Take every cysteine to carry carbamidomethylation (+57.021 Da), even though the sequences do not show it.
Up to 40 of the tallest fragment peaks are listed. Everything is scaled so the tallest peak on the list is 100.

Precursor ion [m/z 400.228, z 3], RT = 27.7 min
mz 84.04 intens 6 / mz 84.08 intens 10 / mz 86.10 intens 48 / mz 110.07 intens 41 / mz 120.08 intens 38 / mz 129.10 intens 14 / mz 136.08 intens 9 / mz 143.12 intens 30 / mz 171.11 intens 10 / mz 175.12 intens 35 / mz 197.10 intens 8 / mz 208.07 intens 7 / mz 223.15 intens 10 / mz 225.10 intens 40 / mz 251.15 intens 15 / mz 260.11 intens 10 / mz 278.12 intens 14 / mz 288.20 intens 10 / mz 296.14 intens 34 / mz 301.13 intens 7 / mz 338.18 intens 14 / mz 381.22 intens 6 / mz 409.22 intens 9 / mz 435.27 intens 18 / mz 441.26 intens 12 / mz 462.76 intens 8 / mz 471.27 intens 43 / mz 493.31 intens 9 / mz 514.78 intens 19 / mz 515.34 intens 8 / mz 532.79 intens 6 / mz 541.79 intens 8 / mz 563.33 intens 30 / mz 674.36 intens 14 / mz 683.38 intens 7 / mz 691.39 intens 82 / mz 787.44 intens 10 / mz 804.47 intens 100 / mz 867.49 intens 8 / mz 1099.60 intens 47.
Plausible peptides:
1) VASHLQQFIR (confidence 99%)
PTMs: none | Monoisotopic mass: 1197.6618 Da | Organism: Sordaria macrospora | Neutral mass: 1197.662 Da
Annotated peaks: 175.12 (y(1)+); 288.20 (y(2)+); 435.27 (y(3)+); 563.33 (y(4)+); 691.39 (y(5)+); 804.47 (y(6)+); 471.27 (y(7)++); 514.78 (y(8)++); 1099.60 (y(9)+); 171.11 (b(2)+); 674.36 (y(5)-NH3+); 787.44 (y(6)-NH3+); 462.76 (y(7)-NH3++); 541.79 (y(9)-NH3++); 143.12 (a(2)+); 197.10 (SH-CO internal); 223.15 (HL-CO internal); 225.10 (SH internal); 251.15 (HL internal); 278.12 (ASH-H2O internal); 296.14 (ASH internal); 338.18 (SHL internal); 409.22 (ASHL internal); 84.04 (Imm-Q-NH3); 86.10 (Imm-L/I); 110.07 (Imm-H); 120.08 (Imm-F)

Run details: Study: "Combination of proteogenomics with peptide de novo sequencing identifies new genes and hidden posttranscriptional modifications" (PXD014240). The sample originates from Sordaria macrospora. Recorded for this sample: strain: R19027 (wild type); genotype: wild type; genome: PRJNA391581; material: mycelium; time: 7 days; medium: BMM liquid medium; method: trypsin digestion, pH 8. Peptides were produced with trypsin as the protease.